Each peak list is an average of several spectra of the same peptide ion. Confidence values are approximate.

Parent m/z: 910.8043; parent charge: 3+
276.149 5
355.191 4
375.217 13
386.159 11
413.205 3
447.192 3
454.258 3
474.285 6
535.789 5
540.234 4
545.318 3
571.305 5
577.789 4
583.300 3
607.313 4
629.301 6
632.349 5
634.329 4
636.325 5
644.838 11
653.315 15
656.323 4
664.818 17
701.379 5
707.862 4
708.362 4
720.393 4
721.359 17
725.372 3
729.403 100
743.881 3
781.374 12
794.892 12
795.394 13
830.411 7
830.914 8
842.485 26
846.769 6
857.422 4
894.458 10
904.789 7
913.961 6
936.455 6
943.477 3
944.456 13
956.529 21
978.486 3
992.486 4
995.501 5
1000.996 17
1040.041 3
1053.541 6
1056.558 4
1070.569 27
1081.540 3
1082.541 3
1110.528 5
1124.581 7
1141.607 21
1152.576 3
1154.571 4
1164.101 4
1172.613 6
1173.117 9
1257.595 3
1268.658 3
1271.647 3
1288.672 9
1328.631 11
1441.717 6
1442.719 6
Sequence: SSPNPGLQITDFALFAN(+0.98)NLPSAVVEK
Est. probability: 95%
Close rivals: nothing close
PTMs: deamidation on N17
Calculated mass: 2729.3912 Da
Bonds covered: 19 of 25
Residues the ladder does not order: S1-N4, F15-N17, E25-K26
Annotated peaks: {"729.403": "y7", "842.485": "y8", "956.529": "y9", "653.315": "b7", "375.217": "y3", "781.374": "b8", "386.159": "b4", "1328.631": "b13", "894.458": "b9", "1173.117": "y22(2+)", "1124.581": "y21(2+)", "904.789": "prec-H2O(3+)", "1053.541": "y10-H2O", "474.285": "y4", "1442.719": "b14 iso1", "1441.717": "b14", "276.149": "y2", "632.349": "y6", "995.501": "b10", "636.325": "y12-H2O(2+)", "1110.528": "b11", "607.313": "int. PNPGLQ", "355.191": "int. PSAV", "540.234": "b6", "1164.101": "y22-H2O(2+)", "454.258": "int. PSAVV", "583.300": "int. PSAVVE", "1271.647": "y12-H2O", "545.318": "y5", "1257.595": "b12", "1082.541": "a11", "978.486": "b10-NH3"}

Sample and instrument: The sample comes from Zea mays. The fragmentation method was CID.